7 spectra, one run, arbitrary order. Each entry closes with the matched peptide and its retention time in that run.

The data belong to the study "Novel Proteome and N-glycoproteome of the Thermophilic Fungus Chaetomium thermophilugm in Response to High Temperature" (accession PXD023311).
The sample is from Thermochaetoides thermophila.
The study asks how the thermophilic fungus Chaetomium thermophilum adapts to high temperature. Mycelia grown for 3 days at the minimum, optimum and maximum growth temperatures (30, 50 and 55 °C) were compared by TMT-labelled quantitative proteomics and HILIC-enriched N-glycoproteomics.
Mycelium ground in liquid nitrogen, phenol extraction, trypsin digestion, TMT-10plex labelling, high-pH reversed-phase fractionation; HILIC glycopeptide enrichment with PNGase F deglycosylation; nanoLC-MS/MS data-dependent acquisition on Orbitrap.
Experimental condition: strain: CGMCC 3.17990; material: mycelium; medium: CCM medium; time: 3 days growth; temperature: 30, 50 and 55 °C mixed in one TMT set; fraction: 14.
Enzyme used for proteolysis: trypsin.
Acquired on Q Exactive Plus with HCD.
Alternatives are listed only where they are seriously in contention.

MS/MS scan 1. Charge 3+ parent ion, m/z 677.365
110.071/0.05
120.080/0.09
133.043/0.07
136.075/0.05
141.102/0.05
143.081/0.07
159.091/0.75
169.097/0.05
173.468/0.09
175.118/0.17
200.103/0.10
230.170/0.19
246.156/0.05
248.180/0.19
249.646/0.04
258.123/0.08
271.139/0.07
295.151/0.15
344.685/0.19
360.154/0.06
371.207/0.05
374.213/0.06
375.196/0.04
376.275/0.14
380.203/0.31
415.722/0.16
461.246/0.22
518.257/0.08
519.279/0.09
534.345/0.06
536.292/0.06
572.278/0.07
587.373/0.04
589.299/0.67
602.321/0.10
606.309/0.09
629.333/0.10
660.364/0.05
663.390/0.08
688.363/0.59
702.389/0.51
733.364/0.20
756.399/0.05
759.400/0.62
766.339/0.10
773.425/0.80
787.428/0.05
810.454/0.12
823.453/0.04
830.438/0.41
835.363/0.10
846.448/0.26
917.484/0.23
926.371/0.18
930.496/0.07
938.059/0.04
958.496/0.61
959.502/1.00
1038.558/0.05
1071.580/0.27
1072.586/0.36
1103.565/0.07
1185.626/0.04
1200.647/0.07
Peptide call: [TMT6plex]-QC[Carbamidomethyl]AVAAQLWAIQSQAR
Est. probability: 99%
Fragment assignments:
110.071/0.05 <unassigned>
120.080/0.09 <unassigned>
133.043/0.07 <imm(C(cam))>
136.075/0.05 <unassigned>
141.102/0.05 <unassigned>
143.081/0.07 <AA internal>
159.091/0.75 <imm(W)>
169.097/0.05 <unassigned>
173.468/0.09 <unassigned>
175.118/0.17 <y1>
200.103/0.10 <AQ internal>
230.170/0.19 <whole tag>
246.156/0.05 <y2>
248.180/0.19 <unassigned>
249.646/0.04 <unassigned>
258.123/0.08 <WA internal>
271.139/0.07 <AAQ internal>
295.151/0.15 <unassigned>
344.685/0.19 <unassigned>
360.154/0.06 <unassigned>
371.207/0.05 <LWA internal>
374.213/0.06 <y3>
375.196/0.04 <unassigned>
376.275/0.14 <unassigned>
380.203/0.31 <unassigned>
415.722/0.16 <unassigned>
461.246/0.22 <y4>
518.257/0.08 <b2>
519.279/0.09 <unassigned>
534.345/0.06 <unassigned>
536.292/0.06 <unassigned>
572.278/0.07 <unassigned>
587.373/0.04 <unassigned>
589.299/0.67 <b3>
602.321/0.10 <unassigned>
606.309/0.09 <unassigned>
629.333/0.10 <unassigned>
660.364/0.05 <a4>
663.390/0.08 <unassigned>
688.363/0.59 <b4>
702.389/0.51 <y6>
733.364/0.20 <unassigned>
756.399/0.05 <y7-NH3>
759.400/0.62 <b5>
766.339/0.10 <unassigned>
773.425/0.80 <y7>
787.428/0.05 <unassigned>
810.454/0.12 <unassigned>
823.453/0.04 <unassigned>
830.438/0.41 <b6>
835.363/0.10 <unassigned>
846.448/0.26 <unassigned>
917.484/0.23 <unassigned>
926.371/0.18 <unassigned>
930.496/0.07 <a7>
938.059/0.04 <unassigned>
958.496/0.61 <b7>
959.502/1.00 <y8>
1038.558/0.05 <unassigned>
1071.580/0.27 <b8>
1072.586/0.36 <y9>
1103.565/0.07 <unassigned>
1185.626/0.04 <unassigned>
1200.647/0.07 <y10>
Probably mixed in: [TMT6plex]-M[Oxidation]AASC[Carbamidomethyl]C[Carbamidomethyl]WALMNIAER (3+), giving y3 375.20, b3 519.28, y5 602.32, b4 606.31, y6 733.36, b5 766.34, y7 846.45, y8 917.48, b6 926.37, y9 1103.57
Eluted at 27.9 min

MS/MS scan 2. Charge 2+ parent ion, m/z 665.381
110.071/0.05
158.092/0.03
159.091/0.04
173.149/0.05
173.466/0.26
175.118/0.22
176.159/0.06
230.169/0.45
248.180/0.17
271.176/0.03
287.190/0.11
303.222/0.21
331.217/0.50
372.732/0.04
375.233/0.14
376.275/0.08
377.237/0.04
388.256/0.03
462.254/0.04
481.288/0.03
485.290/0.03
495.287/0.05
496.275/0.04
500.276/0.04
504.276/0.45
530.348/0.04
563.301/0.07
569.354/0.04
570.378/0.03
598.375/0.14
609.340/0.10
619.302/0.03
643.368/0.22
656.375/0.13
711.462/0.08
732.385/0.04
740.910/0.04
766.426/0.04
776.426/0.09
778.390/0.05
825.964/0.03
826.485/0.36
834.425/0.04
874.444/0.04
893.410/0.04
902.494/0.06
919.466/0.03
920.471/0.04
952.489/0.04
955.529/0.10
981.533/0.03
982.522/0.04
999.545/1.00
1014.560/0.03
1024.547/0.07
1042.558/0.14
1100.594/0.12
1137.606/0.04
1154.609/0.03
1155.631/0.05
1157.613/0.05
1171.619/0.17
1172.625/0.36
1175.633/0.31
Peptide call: [TMT6plex]-TPGLLDESIR
Est. probability: 99%
Fragment assignments:
110.071/0.05 <unassigned>
158.092/0.03 <y1-NH3>
159.091/0.04 <unassigned>
173.149/0.05 <unassigned>
173.466/0.26 <unassigned>
175.118/0.22 <y1>
176.159/0.06 <unassigned>
230.169/0.45 <whole tag>
248.180/0.17 <unassigned>
271.176/0.03 <y2-NH3>
287.190/0.11 <unassigned>
303.222/0.21 <a1>
331.217/0.50 <b1>
372.732/0.04 <unassigned>
375.233/0.14 <y3>
376.275/0.08 <unassigned>
377.237/0.04 <unassigned>
388.256/0.03 <unassigned>
462.254/0.04 <unassigned>
481.288/0.03 <unassigned>
485.290/0.03 <b3>
495.287/0.05 <unassigned>
496.275/0.04 <PGLLD internal>
500.276/0.04 <y9²⁺>
504.276/0.45 <y4>
530.348/0.04 <unassigned>
563.301/0.07 <unassigned>
569.354/0.04 <unassigned>
570.378/0.03 <a4>
598.375/0.14 <b4>
609.340/0.10 <unassigned>
619.302/0.03 <y5>
643.368/0.22 <unassigned>
656.375/0.13 <precursor-H2O²⁺>
711.462/0.08 <b5>
732.385/0.04 <y6>
740.910/0.04 <unassigned>
766.426/0.04 <unassigned>
776.426/0.09 <unassigned>
778.390/0.05 <unassigned>
825.964/0.03 <unassigned>
826.485/0.36 <b6>
834.425/0.04 <unassigned>
874.444/0.04 <unassigned>
893.410/0.04 <unassigned>
902.494/0.06 <y8>
919.466/0.03 <unassigned>
920.471/0.04 <unassigned>
952.489/0.04 <unassigned>
955.529/0.10 <b7>
981.533/0.03 <y9-H2O>
982.522/0.04 <y9-NH3>
999.545/1.00 <y9>
1014.560/0.03 <a8>
1024.547/0.07 <b8-H2O>
1042.558/0.14 <b8>
1100.594/0.12 <unassigned>
1137.606/0.04 <unassigned>
1154.609/0.03 <unassigned>
1155.631/0.05 <unassigned>
1157.613/0.05 <unassigned>
1171.619/0.17 <unassigned>
1172.625/0.36 <unassigned>
1175.633/0.31 <unassigned>
Eluted at 21.3 min

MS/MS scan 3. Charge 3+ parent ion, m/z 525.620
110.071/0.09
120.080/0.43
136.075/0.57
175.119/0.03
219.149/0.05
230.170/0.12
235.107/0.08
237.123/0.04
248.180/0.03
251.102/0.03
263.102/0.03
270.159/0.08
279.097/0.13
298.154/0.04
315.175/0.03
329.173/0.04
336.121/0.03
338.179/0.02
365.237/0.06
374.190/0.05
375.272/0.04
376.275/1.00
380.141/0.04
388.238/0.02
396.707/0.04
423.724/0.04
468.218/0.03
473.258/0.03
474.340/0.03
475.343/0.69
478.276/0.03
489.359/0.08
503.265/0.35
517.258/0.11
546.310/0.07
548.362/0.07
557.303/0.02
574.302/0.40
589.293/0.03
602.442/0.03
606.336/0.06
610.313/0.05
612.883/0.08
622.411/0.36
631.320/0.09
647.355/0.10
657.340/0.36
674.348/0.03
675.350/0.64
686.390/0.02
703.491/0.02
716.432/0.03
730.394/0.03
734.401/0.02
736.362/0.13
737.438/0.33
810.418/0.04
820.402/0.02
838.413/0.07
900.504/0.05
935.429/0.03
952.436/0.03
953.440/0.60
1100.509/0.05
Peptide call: [TMT6plex]-GTDATYDFVK[TMT6plex]
Est. probability: 99%
Fragment assignments:
110.071/0.09 <unassigned>
120.080/0.43 <imm(F)>
136.075/0.57 <imm(Y)>
175.119/0.03 <unassigned>
219.149/0.05 <unassigned>
230.170/0.12 <whole tag>
235.107/0.08 <DF-CO internal>
237.123/0.04 <unassigned>
248.180/0.03 <unassigned>
251.102/0.03 <YD-CO internal>
263.102/0.03 <DF internal>
270.159/0.08 <unassigned>
279.097/0.13 <YD internal>
298.154/0.04 <unassigned>
315.175/0.03 <unassigned>
329.173/0.04 <unassigned>
336.121/0.03 <unassigned>
338.179/0.02 <unassigned>
365.237/0.06 <unassigned>
374.190/0.05 <unassigned>
375.272/0.04 <unassigned>
376.275/1.00 <y1>
380.141/0.04 <unassigned>
388.238/0.02 <b2>
396.707/0.04 <unassigned>
423.724/0.04 <unassigned>
468.218/0.03 <unassigned>
473.258/0.03 <unassigned>
474.340/0.03 <unassigned>
475.343/0.69 <y2>
478.276/0.03 <unassigned>
489.359/0.08 <unassigned>
503.265/0.35 <b3>
517.258/0.11 <unassigned>
546.310/0.07 <a4>
548.362/0.07 <unassigned>
557.303/0.02 <unassigned>
574.302/0.40 <b4>
589.293/0.03 <unassigned>
602.442/0.03 <unassigned>
606.336/0.06 <unassigned>
610.313/0.05 <unassigned>
612.883/0.08 <unassigned>
622.411/0.36 <y3>
631.320/0.09 <unassigned>
647.355/0.10 <a5>
657.340/0.36 <b5-H2O>
674.348/0.03 <unassigned>
675.350/0.64 <b5>
686.390/0.02 <unassigned>
703.491/0.02 <unassigned>
716.432/0.03 <unassigned>
730.394/0.03 <unassigned>
734.401/0.02 <unassigned>
736.362/0.13 <unassigned>
737.438/0.33 <y4>
810.418/0.04 <a6>
820.402/0.02 <b6-H2O>
838.413/0.07 <b6>
900.504/0.05 <y5>
935.429/0.03 <b7-H2O>
952.436/0.03 <unassigned>
953.440/0.60 <b7>
1100.509/0.05 <b8>
Eluted at 21.5 min

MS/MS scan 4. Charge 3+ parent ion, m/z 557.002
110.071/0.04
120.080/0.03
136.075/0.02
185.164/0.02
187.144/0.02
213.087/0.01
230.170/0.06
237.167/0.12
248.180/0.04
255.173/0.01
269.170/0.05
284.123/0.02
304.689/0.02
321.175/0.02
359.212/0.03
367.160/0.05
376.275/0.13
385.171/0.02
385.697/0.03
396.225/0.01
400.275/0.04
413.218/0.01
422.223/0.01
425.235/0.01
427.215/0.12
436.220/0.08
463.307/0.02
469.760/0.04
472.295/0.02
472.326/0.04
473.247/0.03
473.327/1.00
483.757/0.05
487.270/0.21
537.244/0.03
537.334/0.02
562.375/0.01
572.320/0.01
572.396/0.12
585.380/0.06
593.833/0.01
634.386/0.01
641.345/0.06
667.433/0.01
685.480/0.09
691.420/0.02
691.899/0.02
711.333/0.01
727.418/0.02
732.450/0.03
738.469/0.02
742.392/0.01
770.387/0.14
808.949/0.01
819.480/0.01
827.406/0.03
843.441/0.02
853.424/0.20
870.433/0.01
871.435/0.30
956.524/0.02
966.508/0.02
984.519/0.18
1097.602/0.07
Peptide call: [TMT6plex]-EQPGETILVPK[TMT6plex]
Est. probability: 99%
Fragment assignments:
110.071/0.04 <unassigned>
120.080/0.03 <unassigned>
136.075/0.02 <unassigned>
185.164/0.02 <unassigned>
187.144/0.02 <unassigned>
213.087/0.01 <unassigned>
230.170/0.06 <whole tag>
237.167/0.12 <y2²⁺>
248.180/0.04 <unassigned>
255.173/0.01 <unassigned>
269.170/0.05 <unassigned>
284.123/0.02 <PGE internal>
304.689/0.02 <unassigned>
321.175/0.02 <unassigned>
359.212/0.03 <b1>
367.160/0.05 <unassigned>
376.275/0.13 <y1>
385.171/0.02 <PGET internal>
385.697/0.03 <unassigned>
396.225/0.01 <unassigned>
400.275/0.04 <unassigned>
413.218/0.01 <unassigned>
422.223/0.01 <unassigned>
425.235/0.01 <unassigned>
427.215/0.12 <unassigned>
436.220/0.08 <unassigned>
463.307/0.02 <unassigned>
469.760/0.04 <unassigned>
472.295/0.02 <unassigned>
472.326/0.04 <unassigned>
473.247/0.03 <unassigned>
473.327/1.00 <y2>
483.757/0.05 <unassigned>
487.270/0.21 <b2>
537.244/0.03 <unassigned>
537.334/0.02 <unassigned>
562.375/0.01 <unassigned>
572.320/0.01 <unassigned>
572.396/0.12 <y3>
585.380/0.06 <unassigned>
593.833/0.01 <unassigned>
634.386/0.01 <unassigned>
641.345/0.06 <b4>
667.433/0.01 <unassigned>
685.480/0.09 <y4>
691.420/0.02 <unassigned>
691.899/0.02 <unassigned>
711.333/0.01 <unassigned>
727.418/0.02 <unassigned>
732.450/0.03 <unassigned>
738.469/0.02 <unassigned>
742.392/0.01 <a5>
770.387/0.14 <b5>
808.949/0.01 <unassigned>
819.480/0.01 <unassigned>
827.406/0.03 <unassigned>
843.441/0.02 <a6>
853.424/0.20 <b6-H2O>
870.433/0.01 <unassigned>
871.435/0.30 <b6>
956.524/0.02 <a7>
966.508/0.02 <b7-H2O>
984.519/0.18 <b7>
1097.602/0.07 <b8>
Eluted at 21.3 min

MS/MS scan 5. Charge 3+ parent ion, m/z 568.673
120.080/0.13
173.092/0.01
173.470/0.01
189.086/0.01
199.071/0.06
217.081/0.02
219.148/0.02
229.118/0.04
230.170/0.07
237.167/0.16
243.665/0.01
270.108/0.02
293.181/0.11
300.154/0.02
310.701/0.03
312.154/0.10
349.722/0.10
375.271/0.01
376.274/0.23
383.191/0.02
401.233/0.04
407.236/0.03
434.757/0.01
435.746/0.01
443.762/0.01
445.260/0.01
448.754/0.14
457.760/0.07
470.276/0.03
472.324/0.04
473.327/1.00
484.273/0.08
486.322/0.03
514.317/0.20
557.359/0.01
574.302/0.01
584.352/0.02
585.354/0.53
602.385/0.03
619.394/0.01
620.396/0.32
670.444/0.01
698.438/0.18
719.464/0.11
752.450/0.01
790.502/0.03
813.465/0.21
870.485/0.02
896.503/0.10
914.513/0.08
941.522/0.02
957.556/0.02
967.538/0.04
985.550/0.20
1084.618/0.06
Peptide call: [TMT6plex]-GNIALDTAVFPK[TMT6plex]
Est. probability: 99%
Fragment assignments:
120.080/0.13 <imm(F)>
173.092/0.01 <TA internal>
173.470/0.01 <unassigned>
189.086/0.01 <DT-CO internal>
199.071/0.06 <DT-H2O internal>
217.081/0.02 <DT internal>
219.148/0.02 <unassigned>
229.118/0.04 <LD internal>
230.170/0.07 <whole tag>
237.167/0.16 <y2²⁺>
243.665/0.01 <unassigned>
270.108/0.02 <unassigned>
293.181/0.11 <unassigned>
300.154/0.02 <ALD internal>
310.701/0.03 <y3²⁺>
312.154/0.10 <unassigned>
349.722/0.10 <unassigned>
375.271/0.01 <unassigned>
376.274/0.23 <y1>
383.191/0.02 <unassigned>
401.233/0.04 <b2>
407.236/0.03 <unassigned>
434.757/0.01 <unassigned>
435.746/0.01 <unassigned>
443.762/0.01 <unassigned>
445.260/0.01 <unassigned>
448.754/0.14 <unassigned>
457.760/0.07 <unassigned>
470.276/0.03 <unassigned>
472.324/0.04 <unassigned>
473.327/1.00 <y2>
484.273/0.08 <unassigned>
486.322/0.03 <a3>
514.317/0.20 <b3>
557.359/0.01 <a4>
574.302/0.01 <unassigned>
584.352/0.02 <unassigned>
585.354/0.53 <b4>
602.385/0.03 <y3-H2O>
619.394/0.01 <unassigned>
620.396/0.32 <y3>
670.444/0.01 <a5>
698.438/0.18 <b5>
719.464/0.11 <y4>
752.450/0.01 <unassigned>
790.502/0.03 <y5>
813.465/0.21 <b6>
870.485/0.02 <unassigned>
896.503/0.10 <b7-H2O>
914.513/0.08 <b7>
941.522/0.02 <unassigned>
957.556/0.02 <a8>
967.538/0.04 <b8-H2O>
985.550/0.20 <b8>
1084.618/0.06 <b9>
Eluted at 27.1 min

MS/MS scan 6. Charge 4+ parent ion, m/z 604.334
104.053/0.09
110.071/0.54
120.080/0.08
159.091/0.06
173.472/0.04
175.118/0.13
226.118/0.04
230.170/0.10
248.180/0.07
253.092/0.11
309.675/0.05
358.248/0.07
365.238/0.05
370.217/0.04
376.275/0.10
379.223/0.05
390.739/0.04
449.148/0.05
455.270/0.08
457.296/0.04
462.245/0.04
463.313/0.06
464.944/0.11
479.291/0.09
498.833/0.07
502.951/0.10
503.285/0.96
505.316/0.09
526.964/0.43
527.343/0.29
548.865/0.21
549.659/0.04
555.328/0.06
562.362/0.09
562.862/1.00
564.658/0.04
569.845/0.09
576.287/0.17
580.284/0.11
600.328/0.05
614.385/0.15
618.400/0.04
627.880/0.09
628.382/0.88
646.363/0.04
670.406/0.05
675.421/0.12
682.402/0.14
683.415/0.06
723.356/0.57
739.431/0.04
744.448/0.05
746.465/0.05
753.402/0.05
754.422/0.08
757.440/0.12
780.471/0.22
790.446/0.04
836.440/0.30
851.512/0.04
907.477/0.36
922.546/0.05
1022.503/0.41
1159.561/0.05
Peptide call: [TMT6plex]-QK[TMT6plex]PLAGAMHDAIFNTWR
Est. probability: 99%
Fragment assignments:
104.053/0.09 <imm(M)>
110.071/0.54 <imm(H)>
120.080/0.08 <imm(F)>
159.091/0.06 <imm(W)>
173.472/0.04 <unassigned>
175.118/0.13 <y1>
226.118/0.04 <unassigned>
230.170/0.10 <whole tag>
248.180/0.07 <unassigned>
253.092/0.11 <HD internal>
309.675/0.05 <unassigned>
358.248/0.07 <b2²⁺>
365.238/0.05 <unassigned>
370.217/0.04 <unassigned>
376.275/0.10 <unassigned>
379.223/0.05 <unassigned>
390.739/0.04 <unassigned>
449.148/0.05 <unassigned>
455.270/0.08 <unassigned>
457.296/0.04 <unassigned>
462.245/0.04 <y3>
463.313/0.06 <b4²⁺>
464.944/0.11 <b9³⁺>
479.291/0.09 <unassigned>
498.833/0.07 <b5²⁺>
502.951/0.10 <unassigned>
503.285/0.96 <b10³⁺>
505.316/0.09 <unassigned>
526.964/0.43 <b11³⁺>
527.343/0.29 <b6²⁺>
548.865/0.21 <unassigned>
549.659/0.04 <unassigned>
555.328/0.06 <unassigned>
562.362/0.09 <unassigned>
562.862/1.00 <b7²⁺>
564.658/0.04 <b12³⁺>
569.845/0.09 <unassigned>
576.287/0.17 <y4>
580.284/0.11 <y9²⁺>
600.328/0.05 <unassigned>
614.385/0.15 <unassigned>
618.400/0.04 <unassigned>
627.880/0.09 <unassigned>
628.382/0.88 <b8²⁺>
646.363/0.04 <unassigned>
670.406/0.05 <unassigned>
675.421/0.12 <unassigned>
682.402/0.14 <unassigned>
683.415/0.06 <unassigned>
723.356/0.57 <y5>
739.431/0.04 <unassigned>
744.448/0.05 <unassigned>
746.465/0.05 <unassigned>
753.402/0.05 <unassigned>
754.422/0.08 <b10²⁺>
757.440/0.12 <unassigned>
780.471/0.22 <unassigned>
790.446/0.04 <unassigned>
836.440/0.30 <y6>
851.512/0.04 <unassigned>
907.477/0.36 <y7>
922.546/0.05 <unassigned>
1022.503/0.41 <y8>
1159.561/0.05 <y9>
Eluted at 25.1 min

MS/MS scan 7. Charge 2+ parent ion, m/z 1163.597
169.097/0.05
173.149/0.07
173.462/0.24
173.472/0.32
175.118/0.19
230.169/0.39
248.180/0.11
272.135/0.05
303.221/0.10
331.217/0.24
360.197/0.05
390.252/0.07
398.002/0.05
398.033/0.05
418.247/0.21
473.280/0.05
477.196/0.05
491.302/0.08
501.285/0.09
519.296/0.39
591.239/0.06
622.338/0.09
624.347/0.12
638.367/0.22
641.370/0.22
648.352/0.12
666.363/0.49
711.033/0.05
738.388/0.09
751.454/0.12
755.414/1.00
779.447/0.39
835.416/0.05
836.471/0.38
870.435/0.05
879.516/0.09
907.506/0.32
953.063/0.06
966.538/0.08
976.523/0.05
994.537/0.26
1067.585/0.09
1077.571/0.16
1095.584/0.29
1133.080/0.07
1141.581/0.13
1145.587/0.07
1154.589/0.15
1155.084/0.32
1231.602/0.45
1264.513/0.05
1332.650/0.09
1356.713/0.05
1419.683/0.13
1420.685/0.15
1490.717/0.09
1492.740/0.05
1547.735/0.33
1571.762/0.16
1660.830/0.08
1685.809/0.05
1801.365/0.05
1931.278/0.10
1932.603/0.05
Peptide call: [TMT6plex]-TSTFLGASTPYTDNPALANR
Est. probability: 99%
Fragment assignments:
169.097/0.05 <PA internal>
173.149/0.07 <unassigned>
173.462/0.24 <unassigned>
173.472/0.32 <unassigned>
175.118/0.19 <y1>
230.169/0.39 <whole tag>
248.180/0.11 <unassigned>
272.135/0.05 <y2-NH3>
303.221/0.10 <a1>
331.217/0.24 <b1>
360.197/0.05 <y3>
390.252/0.07 <a2>
398.002/0.05 <unassigned>
398.033/0.05 <unassigned>
418.247/0.21 <b2>
473.280/0.05 <y4>
477.196/0.05 <PYTD internal>
491.302/0.08 <a3>
501.285/0.09 <b3-H2O>
519.296/0.39 <b3>
591.239/0.06 <PYTDN internal>
622.338/0.09 <unassigned>
624.347/0.12 <y6-NH3>
638.367/0.22 <a4>
641.370/0.22 <y6>
648.352/0.12 <b4-H2O>
666.363/0.49 <b4>
711.033/0.05 <unassigned>
738.388/0.09 <y7-NH3>
751.454/0.12 <a5>
755.414/1.00 <y7>
779.447/0.39 <b5>
835.416/0.05 <unassigned>
836.471/0.38 <b6>
870.435/0.05 <y8>
879.516/0.09 <a7>
907.506/0.32 <b7>
953.063/0.06 <unassigned>
966.538/0.08 <a8>
976.523/0.05 <b8-H2O>
994.537/0.26 <b8>
1067.585/0.09 <a9>
1077.571/0.16 <b9-H2O>
1095.584/0.29 <b9>
1133.080/0.07 <unassigned>
1141.581/0.13 <unassigned>
1145.587/0.07 <unassigned>
1154.589/0.15 <precursor-H2O²⁺>
1155.084/0.32 <precursor-NH3²⁺>
1231.602/0.45 <y11>
1264.513/0.05 <unassigned>
1332.650/0.09 <y12>
1356.713/0.05 <unassigned>
1419.683/0.13 <y13>
1420.685/0.15 <y13 13C>
1490.717/0.09 <y14>
1492.740/0.05 <unassigned>
1547.735/0.33 <y15>
1571.762/0.16 <b13>
1660.830/0.08 <y16>
1685.809/0.05 <b14>
1801.365/0.05 <unassigned>
1931.278/0.10 <unassigned>
1932.603/0.05 <unassigned>
Eluted at 24.3 min